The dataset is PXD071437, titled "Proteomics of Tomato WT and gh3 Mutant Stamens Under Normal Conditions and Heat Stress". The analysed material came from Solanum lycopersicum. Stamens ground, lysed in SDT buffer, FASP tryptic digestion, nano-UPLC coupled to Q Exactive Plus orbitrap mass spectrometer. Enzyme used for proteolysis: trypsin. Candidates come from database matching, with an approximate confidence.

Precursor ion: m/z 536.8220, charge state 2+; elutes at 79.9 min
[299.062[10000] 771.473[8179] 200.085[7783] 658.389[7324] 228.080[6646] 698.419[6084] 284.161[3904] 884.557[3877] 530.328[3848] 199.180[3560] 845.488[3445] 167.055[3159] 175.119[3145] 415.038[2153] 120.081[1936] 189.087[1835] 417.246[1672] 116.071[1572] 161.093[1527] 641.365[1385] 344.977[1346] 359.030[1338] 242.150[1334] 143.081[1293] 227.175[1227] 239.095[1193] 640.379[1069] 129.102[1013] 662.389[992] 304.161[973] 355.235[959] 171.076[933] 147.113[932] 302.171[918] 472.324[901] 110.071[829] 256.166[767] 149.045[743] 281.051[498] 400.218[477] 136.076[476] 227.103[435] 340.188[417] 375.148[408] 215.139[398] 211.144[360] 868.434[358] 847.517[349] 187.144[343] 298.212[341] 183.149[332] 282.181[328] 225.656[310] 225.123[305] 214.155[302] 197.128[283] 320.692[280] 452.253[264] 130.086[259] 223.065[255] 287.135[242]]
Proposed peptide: STIIQILER (very high)
Modified residues: none
Chemical formula: C47H85N13O15
Calculated monoisotopic mass: 1071.6288 Da
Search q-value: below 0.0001
From protein: Eukaryotic translation initiation factor 3 subunit L (A0A3Q7IL38)
Residues: 192-200
Protein's organism: Solanum lycopersicum
What each peak is:
[299.062[10000] [?] 771.473[8179] [y6] 200.085[7783] [?] 658.389[7324] [y5] 228.080[6646] [?] 698.419[6084] [?] 284.161[3904] [b3-H2O] 884.557[3877] [y7] 530.328[3848] [y4] 199.180[3560] [?] 845.488[3445] [?] 167.055[3159] [?] 175.119[3145] [y1] 415.038[2153] [?] 120.081[1936] [?] 189.087[1835] [b2] 417.246[1672] [y3] 116.071[1572] [?] 161.093[1527] [a2] 641.365[1385] [y5-NH3] 344.977[1346] [?] 359.030[1338] [?] 242.150[1334] [?] 143.081[1293] [?] 227.175[1227] [?] 239.095[1193] [?] 640.379[1069] [y5-H2O] 129.102[1013] [?] 662.389[992] [?] 304.161[973] [y2] 355.235[959] [IIQ internal] 171.076[933] [b2-H2O] 147.113[932] [?] 302.171[918] [b3] 472.324[901] [?] 110.071[829] [?] 256.166[767] [?] 149.045[743] [?] 281.051[498] [?] 400.218[477] [y3-NH3] 136.076[476] [?] 227.103[435] [?] 340.188[417] [?] 375.148[408] [?] 215.139[398] [?] 211.144[360] [?] 868.434[358] [?] 847.517[349] [?] 187.144[343] [?] 298.212[341] [?] 183.149[332] [?] 282.181[328] [?] 225.656[310] [?] 225.123[305] [?] 214.155[302] [?] 197.128[283] [?] 320.692[280] [y5-H2O^2] 452.253[264] [?] 130.086[259] [?] 223.065[255] [?] 287.135[242] [y2-NH3]]